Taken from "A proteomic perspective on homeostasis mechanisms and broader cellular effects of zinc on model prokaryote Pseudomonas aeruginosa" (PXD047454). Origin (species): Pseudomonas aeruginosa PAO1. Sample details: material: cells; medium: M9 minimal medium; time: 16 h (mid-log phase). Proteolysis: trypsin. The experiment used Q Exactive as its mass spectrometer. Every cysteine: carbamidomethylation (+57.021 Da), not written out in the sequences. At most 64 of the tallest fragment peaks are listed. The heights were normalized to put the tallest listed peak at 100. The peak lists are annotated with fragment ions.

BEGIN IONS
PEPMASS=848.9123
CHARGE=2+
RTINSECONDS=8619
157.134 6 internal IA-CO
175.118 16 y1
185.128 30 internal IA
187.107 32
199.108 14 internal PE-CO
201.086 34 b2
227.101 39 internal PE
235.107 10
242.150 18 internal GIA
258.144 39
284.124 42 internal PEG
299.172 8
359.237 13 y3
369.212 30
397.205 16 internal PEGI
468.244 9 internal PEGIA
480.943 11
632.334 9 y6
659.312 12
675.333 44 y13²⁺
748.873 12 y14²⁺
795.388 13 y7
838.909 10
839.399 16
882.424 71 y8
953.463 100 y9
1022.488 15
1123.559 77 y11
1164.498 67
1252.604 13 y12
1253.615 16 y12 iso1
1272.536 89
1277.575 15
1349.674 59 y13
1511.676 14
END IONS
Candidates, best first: {"AEFPEGIASYGTDALR": "99%"}
Modified residues: none; Calculated mass: 1695.8104 Da; Precursor error: -0.2 ppm; Matched intensity: 64%; Bonds covered: 10 of 15; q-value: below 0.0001; Protein: Valine--tRNA ligase (valS, Q9HXH0); Protein positions: 597-612; Taxon: Pseudomonas aeruginosa; Observed mass: 1695.810 Da; Order taken from the database: A1-E2, G6-I7, G11-D13, A14-L15